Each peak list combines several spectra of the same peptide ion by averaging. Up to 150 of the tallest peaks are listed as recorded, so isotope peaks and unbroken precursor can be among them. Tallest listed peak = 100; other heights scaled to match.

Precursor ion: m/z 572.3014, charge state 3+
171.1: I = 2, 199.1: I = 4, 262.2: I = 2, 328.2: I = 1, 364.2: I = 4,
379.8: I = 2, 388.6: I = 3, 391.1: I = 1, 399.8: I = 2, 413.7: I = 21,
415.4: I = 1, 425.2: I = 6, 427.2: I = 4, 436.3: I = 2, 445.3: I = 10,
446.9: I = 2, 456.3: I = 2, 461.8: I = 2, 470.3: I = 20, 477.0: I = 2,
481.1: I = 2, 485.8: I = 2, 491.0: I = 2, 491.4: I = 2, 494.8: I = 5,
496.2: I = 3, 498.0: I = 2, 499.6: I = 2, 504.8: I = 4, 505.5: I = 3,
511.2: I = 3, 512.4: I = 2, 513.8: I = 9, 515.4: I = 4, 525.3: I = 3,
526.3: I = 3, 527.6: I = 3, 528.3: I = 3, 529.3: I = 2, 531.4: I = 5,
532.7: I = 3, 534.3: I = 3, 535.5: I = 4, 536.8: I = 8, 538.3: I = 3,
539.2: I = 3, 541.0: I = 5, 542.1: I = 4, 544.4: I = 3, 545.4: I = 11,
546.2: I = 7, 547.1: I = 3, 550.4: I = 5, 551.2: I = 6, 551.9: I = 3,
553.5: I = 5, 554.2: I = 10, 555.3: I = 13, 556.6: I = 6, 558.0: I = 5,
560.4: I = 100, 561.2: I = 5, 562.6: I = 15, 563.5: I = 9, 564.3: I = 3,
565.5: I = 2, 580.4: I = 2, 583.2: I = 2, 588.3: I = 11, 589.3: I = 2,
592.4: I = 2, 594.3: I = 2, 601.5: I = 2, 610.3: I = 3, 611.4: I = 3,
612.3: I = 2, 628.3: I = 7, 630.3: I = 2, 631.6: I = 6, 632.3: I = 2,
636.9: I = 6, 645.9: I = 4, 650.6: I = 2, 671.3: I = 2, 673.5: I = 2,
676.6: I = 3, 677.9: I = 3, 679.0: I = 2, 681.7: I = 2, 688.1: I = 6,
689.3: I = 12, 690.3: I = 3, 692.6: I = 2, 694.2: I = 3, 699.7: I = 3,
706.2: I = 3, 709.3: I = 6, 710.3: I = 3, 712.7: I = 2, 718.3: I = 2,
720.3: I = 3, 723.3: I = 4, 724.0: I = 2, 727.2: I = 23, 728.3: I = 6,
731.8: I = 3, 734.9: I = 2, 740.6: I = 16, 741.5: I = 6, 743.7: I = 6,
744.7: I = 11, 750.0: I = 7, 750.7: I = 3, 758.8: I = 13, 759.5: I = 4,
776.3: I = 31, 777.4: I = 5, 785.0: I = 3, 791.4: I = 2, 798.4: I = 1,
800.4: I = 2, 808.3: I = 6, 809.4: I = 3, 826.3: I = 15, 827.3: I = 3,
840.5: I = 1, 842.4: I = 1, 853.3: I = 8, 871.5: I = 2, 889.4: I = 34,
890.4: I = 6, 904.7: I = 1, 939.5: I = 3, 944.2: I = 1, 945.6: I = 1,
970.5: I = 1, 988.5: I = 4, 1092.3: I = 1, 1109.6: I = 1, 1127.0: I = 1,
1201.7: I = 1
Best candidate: VVESVNVVISTYYDK
Estimated confidence: confident, 98%
Alternative assignments: -
Calculated monoisotopic mass: 1713.8825 Da
Protein's organism: Schizosaccharomyces pombe
Residues the ladder does not order: E3-N6, D14-K15
Fragment ions:
y7	889.4
y6	776.3
b13^2 or b7	727.2
b8^2	413.7
b9^2	470.3
b8	826.3
b11-H2O^2	555.3
y13^2	758.8
y5	689.3
y4	588.3
y7^2	445.3
b10^2	513.8
b6	628.3
y3	425.2
y7 M+1	890.4
y6 M+1	777.4
b2	199.1
y8	988.5
y5 M+1	690.3
b6-H2O	610.3
b9	939.5
b5-H2O	496.2
b8 M+1	827.3
y4 M+1	589.3
y5-H2O	671.3
y2	262.2

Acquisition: Organism: Schizosaccharomyces pombe. Fragmented using CID. Expect fragment mass errors of up to 0.5 m/z.